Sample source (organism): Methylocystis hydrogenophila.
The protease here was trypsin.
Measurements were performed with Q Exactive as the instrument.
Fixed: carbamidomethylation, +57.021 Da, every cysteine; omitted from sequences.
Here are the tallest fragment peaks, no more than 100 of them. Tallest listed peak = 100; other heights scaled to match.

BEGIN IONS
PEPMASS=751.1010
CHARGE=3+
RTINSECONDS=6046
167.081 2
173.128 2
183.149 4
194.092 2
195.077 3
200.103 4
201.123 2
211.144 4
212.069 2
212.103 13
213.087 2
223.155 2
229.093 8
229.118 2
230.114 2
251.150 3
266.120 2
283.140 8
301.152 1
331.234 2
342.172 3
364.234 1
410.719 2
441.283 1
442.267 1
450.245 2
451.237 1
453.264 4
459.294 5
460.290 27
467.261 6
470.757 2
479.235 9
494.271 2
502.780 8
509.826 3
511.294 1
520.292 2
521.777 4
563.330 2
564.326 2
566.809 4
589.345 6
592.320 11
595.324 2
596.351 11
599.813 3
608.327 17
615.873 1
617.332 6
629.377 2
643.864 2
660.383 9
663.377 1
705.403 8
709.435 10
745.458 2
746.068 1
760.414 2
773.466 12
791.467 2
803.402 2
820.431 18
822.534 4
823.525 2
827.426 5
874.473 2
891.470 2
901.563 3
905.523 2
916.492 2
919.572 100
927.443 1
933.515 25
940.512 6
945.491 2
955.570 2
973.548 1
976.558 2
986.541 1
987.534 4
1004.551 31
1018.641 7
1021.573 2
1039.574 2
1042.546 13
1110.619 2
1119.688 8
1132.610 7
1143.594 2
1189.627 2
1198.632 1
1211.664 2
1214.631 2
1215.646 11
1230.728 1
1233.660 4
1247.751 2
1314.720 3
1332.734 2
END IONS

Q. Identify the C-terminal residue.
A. Lysine, K.

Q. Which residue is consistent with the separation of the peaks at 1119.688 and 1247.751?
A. Between the peaks lies a gap of 128.063, matching glutamine (Q), for which the residue mass is 128.059.

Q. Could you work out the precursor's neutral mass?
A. Result 2250.281 Da; calc: (m/z − 1.00728) × 3.

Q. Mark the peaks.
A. 331.234 (y3 +ALK), 459.294 (y4 +Q), 596.351 (y5 +H), 709.435 (y6 +L), 919.572 (y8 +PL), 460.290 (y8²⁺), 1018.641 (y9 +V), 509.826 (y9²⁺), 1119.688 (y10 +T), 1247.751 (y11 +Q), 955.570 (y17²⁺), 229.093 (b2 +NN), 479.235 (b4 +IH), 592.320 (b5 +I), 705.403 (b6 +I), 820.431 (b7 +D), 410.719 (b7²⁺), 933.515 (b8 +L), 467.261 (b8²⁺), 1004.551 (b9 +A), 502.780 (b9²⁺), 1132.610 (b10 +Q), 566.809 (b10²⁺), 1233.660 (b11 +T), 617.332 (b11²⁺), 1332.734 (b12 +V), 441.283 (y4-H2O), 442.267 (y4-NH3), 1230.728 (y11-NH3), 212.069 (b2-NH3), 803.402 (b7-NH3), 916.492 (b8-NH3), 986.541 (b9-H2O), 987.534 (b9-NH3), 494.271 (b9-NH3²⁺), 1215.646 (b11-H2O), 608.327 (b11-H2O²⁺), 1314.720 (b12-H2O), 564.326 (a5), 905.523 (a8), 976.558 (a9), 173.128 (int. TV-CO), 183.149 (int. PL-CO), 200.103 (int. AQ), 201.123 (int. TV), 211.144 (int. PL), 212.103 (int. QT-H2O), 223.155 (int. IH-CO), 229.118 (int. ID), 230.114 (int. QT), 251.150 (int. IH), 283.140 (int. AQT-H2O), 301.152 (int. AQT), 364.234 (int. IHI), 450.245 (int. LHQA), 589.345 (int. PLLHQ), 660.383 (int. PLLHQA)

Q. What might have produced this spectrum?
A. NNIHIIDLAQTVPLLHQALK (99%)

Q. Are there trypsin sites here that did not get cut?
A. No site was missed.

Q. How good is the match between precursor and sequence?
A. We calculate m/z 751.1022, so the error is -1.6 ppm.

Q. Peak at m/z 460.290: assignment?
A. Ion y8²⁺ is the peak at m/z 460.290: the last 8 residues (PLLHQALK), charge 2+.

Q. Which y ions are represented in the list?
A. y3, y4, y5, y6, y8, y9, y10, y11 and y17.